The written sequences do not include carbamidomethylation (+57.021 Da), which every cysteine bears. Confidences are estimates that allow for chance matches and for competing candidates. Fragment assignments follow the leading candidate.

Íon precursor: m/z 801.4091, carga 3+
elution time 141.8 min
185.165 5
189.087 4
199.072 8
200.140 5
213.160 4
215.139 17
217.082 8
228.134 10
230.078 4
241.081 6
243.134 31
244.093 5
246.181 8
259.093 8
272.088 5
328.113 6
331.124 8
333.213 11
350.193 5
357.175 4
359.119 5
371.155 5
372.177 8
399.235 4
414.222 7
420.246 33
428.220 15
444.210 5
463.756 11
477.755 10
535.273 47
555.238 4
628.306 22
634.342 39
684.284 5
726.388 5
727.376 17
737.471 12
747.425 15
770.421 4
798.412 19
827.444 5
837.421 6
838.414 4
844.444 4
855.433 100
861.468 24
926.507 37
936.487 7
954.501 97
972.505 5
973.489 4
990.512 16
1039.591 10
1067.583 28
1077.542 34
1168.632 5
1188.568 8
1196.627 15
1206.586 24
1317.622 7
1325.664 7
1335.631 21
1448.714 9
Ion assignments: 246.181 (y2), 333.213 (y3), 420.246 (y4), 535.273 (y5), 634.342 (y6), 747.425 (y7), 861.468 (y8), 990.512 (y9), 1077.542 (y10), 1206.586 (y11), 1335.631 (y12), 1448.714 (y13), 243.134 (b2), 399.235 (b3), 628.306 (b5), 727.376 (b6), 798.412 (b7), 855.433 (b8), 428.220 (b8++), 954.501 (b9), 477.755 (b9++), 1067.583 (b10), 1196.627 (b11), 1325.664 (b12), 844.444 (y8-NH3), 972.505 (y9-H2O), 973.489 (y9-NH3), 1188.568 (y11-H2O), 1317.622 (y12-H2O), 837.421 (b8-H2O), 936.487 (b9-H2O), 215.139 (a2), 770.421 (a7), 926.507 (a9), 1039.591 (a10), 1168.632 (a11), 185.165 (internal-VL-CO), 189.087 (internal-ES-CO), 199.072 (internal-ES-H2O), 200.140 (internal-NL-CO), 213.160 (internal-VL), 217.082 (internal-ES), 228.134 (internal-NL), 230.078 (internal-ND), 241.081 (internal-EE-H2O), 244.093 (internal-EN), 259.093 (internal-EE), 331.124 (internal-SEN), 357.175 (internal-ENL), 372.177 (internal-LEE), 444.210 (internal-SENL)
First choice: ELRNDVAGVLEESENLVDSSVK
Chance of being right: 0.99
PTMs: none | Formula: C100H168N28O40 | Theoretical neutral mass: 2401.1973 Da | Error: +3.4 ppm | Matched intensity: 91% | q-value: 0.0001 | Observed mass: 2401.205 Da

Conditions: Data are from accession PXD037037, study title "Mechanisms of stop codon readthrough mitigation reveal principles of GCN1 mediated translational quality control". Species listed for the study: Caenorhabditis elegans and Homo sapiens. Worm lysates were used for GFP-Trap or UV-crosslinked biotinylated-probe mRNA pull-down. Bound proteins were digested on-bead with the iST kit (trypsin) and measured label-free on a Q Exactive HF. The protease used was trypsin. Note that the data were acquired on Q Exactive HF with HCD fragmentation.